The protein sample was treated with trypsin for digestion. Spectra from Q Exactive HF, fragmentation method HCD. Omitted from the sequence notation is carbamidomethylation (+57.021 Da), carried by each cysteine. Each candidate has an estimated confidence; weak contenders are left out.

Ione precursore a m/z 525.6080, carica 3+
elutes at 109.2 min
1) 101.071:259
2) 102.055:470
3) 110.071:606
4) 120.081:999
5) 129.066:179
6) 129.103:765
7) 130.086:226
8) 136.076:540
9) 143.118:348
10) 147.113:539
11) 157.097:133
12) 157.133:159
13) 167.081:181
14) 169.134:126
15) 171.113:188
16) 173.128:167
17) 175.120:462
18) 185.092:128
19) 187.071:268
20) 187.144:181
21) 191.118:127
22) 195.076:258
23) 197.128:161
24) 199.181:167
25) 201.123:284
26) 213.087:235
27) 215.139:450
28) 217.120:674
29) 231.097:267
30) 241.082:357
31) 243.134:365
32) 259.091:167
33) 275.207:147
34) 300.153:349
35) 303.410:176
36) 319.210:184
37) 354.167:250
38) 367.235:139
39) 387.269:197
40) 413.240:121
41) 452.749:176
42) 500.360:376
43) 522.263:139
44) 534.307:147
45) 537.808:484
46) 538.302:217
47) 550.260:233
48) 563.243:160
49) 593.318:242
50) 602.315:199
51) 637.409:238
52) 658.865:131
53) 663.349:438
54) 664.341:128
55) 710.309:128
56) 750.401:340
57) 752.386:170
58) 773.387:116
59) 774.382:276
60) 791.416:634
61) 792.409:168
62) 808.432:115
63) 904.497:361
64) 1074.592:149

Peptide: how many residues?
Residue count: 13.

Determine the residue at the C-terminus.
Lysine [K].

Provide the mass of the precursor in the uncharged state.
Mass (neutral) 1573.802 Da, computed as (m/z − 1.00728) × 3.

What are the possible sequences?
EELEGLIQEQMKK
Chance of being right: 99%
Alternative assignments: none

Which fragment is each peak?
- 147.11: y(1)
- 275.21: y(2)
- 534.31: y(4)
- 663.35: y(5)
- 791.42: y(6)
- 904.50: y(7)
- 452.75: y(7)^2
- 1074.59: y(9)
- 537.81: y(9)^2
- 602.32: y(10)^2
- 658.87: y(11)^2
- 259.09: b(2)
- 129.10: y(1)-H2O
- 130.09: y(1)-NH3
- 773.39: y(6)-H2O
- 774.38: y(6)-NH3
- 593.32: y(10)-H2O^2
- 241.08: b(2)-H2O
- 354.17: b(3)-H2O
- 102.06: a(1)
- 231.10: a(2)
- 300.15: int LEG
- 413.24: int LEGL
- 101.07: immonium Q